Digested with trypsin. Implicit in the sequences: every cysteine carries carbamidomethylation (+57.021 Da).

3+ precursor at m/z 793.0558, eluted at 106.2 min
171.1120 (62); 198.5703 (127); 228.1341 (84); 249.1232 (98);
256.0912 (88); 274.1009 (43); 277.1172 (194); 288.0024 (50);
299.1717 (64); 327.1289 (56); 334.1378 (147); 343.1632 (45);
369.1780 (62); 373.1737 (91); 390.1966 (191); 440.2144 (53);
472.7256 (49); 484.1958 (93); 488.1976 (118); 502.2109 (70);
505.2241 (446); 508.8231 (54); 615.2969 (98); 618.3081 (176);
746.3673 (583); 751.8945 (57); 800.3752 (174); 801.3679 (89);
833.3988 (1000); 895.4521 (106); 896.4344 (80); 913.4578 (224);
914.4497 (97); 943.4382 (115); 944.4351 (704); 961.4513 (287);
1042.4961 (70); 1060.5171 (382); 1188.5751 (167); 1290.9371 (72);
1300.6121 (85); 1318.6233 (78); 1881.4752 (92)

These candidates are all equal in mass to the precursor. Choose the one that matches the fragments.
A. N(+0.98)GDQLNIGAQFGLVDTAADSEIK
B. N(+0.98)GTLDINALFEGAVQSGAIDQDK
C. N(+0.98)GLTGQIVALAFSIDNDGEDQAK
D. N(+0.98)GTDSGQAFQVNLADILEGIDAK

Option B, N(+0.98)GTLDINALFEGAVQSGAIDQDK. b and y ions that find a matching peak: 0 for A, 13 for B, 0 for C and 1 for D.

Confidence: strong, 95%
Assigned peaks: internal AV (171.1120) | internal IN (228.1341) | internal FE-CO (249.1232) | b3-H2O+ (256.0912) | b3+ (274.1009) | internal FE (277.1172) | internal INA (299.1717) | internal FEG (334.1378) | b4-H2O+ (369.1780) | y3-NH3+ (373.1737) | y3+ (390.1966) | y9-NH3++ (472.7256) | b5-H2O+ (484.1958) | y4-NH3+ (488.1976) | b5+ (502.2109) | y4+ (505.2241) | b6+ (615.2969) | y5+ (618.3081) | y7+ (746.3673) | b8+ (800.3752) | y8+ (833.3988) | b9-H2O+ (895.4521) | b9-NH3+ (896.4344) | b9+ (913.4578) | y9-H2O+ (943.4382) | y9-NH3+ (944.4351) | y9+ (961.4513) | y10-H2O+ (1042.4961) | b10+ (1060.5171) | y12+ (1188.5751) | b13-NH3+ (1300.6121)